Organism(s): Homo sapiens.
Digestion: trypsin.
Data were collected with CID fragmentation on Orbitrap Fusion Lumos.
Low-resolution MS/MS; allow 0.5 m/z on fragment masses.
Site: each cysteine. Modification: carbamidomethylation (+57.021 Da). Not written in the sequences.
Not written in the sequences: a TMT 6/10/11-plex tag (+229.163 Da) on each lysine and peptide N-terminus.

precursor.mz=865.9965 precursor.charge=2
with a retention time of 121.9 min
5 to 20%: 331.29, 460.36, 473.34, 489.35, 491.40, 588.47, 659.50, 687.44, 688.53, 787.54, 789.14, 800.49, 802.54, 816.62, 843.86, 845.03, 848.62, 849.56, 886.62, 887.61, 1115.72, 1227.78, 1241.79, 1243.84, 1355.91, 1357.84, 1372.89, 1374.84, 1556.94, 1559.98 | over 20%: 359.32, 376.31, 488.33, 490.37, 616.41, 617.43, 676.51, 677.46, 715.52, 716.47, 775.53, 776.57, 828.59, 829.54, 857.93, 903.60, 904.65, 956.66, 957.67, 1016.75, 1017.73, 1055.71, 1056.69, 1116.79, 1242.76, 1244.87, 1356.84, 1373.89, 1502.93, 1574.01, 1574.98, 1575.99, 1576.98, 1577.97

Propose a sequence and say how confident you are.
EEQVIQVWNK
Confidence in the match: near certain
Competing matches: none

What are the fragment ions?
331.29 [a1+], 359.32 [b1+], 376.31 [y1+], 460.36 [a2+], 473.34 [y2-NH3+], 488.33 [b2+], 489.35 [b2+ iso1], 490.37 [y2+], 491.40 [y2+ iso1], 588.47 [a3+], 616.41 [b3+], 617.43 [b3+ iso1], 659.50 [y3-NH3+], 676.51 [y3+], 687.44 [a4+], 715.52 [b4+], 775.53 [y4+], 800.49 [a5+], 828.59 [b5+], 886.62 [y5-NH3+], 903.60 [y5+], 956.66 [b6+], 1016.75 [y6+], 1055.71 [b7+], 1115.72 [y7+], 1241.79 [b8+], 1243.84 [y8+], 1355.91 [b9+], 1372.89 [y9+]